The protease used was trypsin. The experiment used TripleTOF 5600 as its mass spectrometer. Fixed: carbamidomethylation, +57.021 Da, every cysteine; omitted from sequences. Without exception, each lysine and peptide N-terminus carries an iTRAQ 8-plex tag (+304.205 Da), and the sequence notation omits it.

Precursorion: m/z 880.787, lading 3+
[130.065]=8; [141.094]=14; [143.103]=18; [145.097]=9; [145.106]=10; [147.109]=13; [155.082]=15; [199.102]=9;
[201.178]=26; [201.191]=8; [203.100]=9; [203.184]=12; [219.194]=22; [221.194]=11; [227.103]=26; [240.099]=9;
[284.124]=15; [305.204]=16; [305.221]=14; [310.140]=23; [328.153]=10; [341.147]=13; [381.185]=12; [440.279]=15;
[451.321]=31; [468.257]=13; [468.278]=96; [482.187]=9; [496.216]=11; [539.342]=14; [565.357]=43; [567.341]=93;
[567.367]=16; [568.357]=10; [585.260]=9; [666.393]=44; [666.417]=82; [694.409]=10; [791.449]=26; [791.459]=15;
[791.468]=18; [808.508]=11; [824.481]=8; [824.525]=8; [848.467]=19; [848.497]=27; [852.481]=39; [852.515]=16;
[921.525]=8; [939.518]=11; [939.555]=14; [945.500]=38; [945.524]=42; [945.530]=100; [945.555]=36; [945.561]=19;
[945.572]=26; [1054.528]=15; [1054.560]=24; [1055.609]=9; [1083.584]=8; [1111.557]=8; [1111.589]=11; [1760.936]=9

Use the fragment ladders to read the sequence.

From precursor m/z 880.787 and charge 3+, the neutral mass comes to 2639.339 Da.

y ladder (C-terminus first), start = water + proton (19.018):
y1 451.321: +432.303 = K(+304.21)
y2 565.357: +114.036 = N
y3 694.409: +129.052 = E
y4 791.459: +97.050 = P
y5 848.467: +57.008 = G
y6 945.530: +97.063 = P
Delta (MH+ - last y): 1694.82 = an open gap

b fragments, read from the N-terminus, starting with one proton (1.007):
b1 468.278: +467.271 = Y with the terminal +304.21
b2 567.341: +99.063 = V
b3 666.417: +99.076 = V
b4 852.481: +186.064 = W
b5 939.518: +87.037 = S
b6 1054.560: +115.042 = a mass that would fit D

Given the precursor mass, the b ion at 1054.560 and the y ion at 945.530 break bonds that are 641.26 apart: an open gap

Partial sequence: YVVWS{115.042}{641.26}PGPENK.

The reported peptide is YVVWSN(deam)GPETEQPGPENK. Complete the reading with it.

N(deam) weighs 115.027, for the gap of 115.042.
GPETEQ weighs 641.266, for the gap of 641.26.
Its calculated mass is 2639.333 Da, and the precursor gives 2639.339.

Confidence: 99%
Annotated peaks:
945.53	y6
468.28	b1
567.34	b2
666.42	b3
565.36	y2
852.48	b4
451.32	y1
227.10	internal PE
1054.56	b6
310.14	internal PET-H2O
848.47	y5
791.46	y4
155.08	internal GP
284.12	internal GPE
440.28	a1
539.34	a2
341.15	internal PEN
939.52	b5
328.15	internal PET
694.41	y3
1111.56	b7
921.53	b5-H2O